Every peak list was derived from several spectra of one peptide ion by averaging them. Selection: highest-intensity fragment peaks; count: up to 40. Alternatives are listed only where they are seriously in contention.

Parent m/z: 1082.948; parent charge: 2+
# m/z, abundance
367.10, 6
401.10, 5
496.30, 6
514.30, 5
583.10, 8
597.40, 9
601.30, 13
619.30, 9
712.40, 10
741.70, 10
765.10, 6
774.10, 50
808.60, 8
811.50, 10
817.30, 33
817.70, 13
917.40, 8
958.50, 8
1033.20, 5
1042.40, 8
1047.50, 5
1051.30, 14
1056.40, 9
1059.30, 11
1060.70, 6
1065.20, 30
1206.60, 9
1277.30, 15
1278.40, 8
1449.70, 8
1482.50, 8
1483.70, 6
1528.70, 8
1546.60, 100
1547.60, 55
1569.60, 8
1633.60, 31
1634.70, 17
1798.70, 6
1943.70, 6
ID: ESDSLSPGDAM[+15.9949]TM[+15.9949]VDTEYGK
Assignment confidence: 99%
Mods: oxidation on M11 and oxidation on M13
Elemental formula: C87H137N21O39S2
Calculated monoisotopic mass: 2163.8824 Da
Share of listed intensity explained: 79%
Protein: Hydrolase C26A3.11 (SPAC26A3.11, Q10166)
Residues: 170-189
Residues whose order the peaks leave open: E1-D3, S4-L5, G8-D9, Y18-K20
Peak assignments:
- 367.10: y3
- 401.10: b4-H2O
- 496.30: y4
- 514.30: b5-H2O
- 597.40: y5
- 601.30: b6-H2O
- 619.30: b6
- 712.40: y6
- 765.10: y14-H2O^2+
- 774.10: y14^2+
- 808.60: y15-H2O^2+
- 811.50: y7
- 817.30: y15^2+
- 917.40: y17^2+
- 958.50: y8
- 1042.40: y9-NH3
- 1059.30: y9
- 1206.60: y10
- 1277.30: y11
- 1278.40: y11 iso1
- 1449.70: y13
- 1528.70: y14-H2O
- 1546.60: y14
- 1547.60: y14 iso1
- 1633.60: y15
- 1634.70: y15 iso1
- 1798.70: b17
- 1943.70: b18-H2O

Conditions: The analysed material came from Schizosaccharomyces pombe. Peptide fragmentation: CID. Low-resolution MS/MS; allow 0.5 m/z on fragment masses.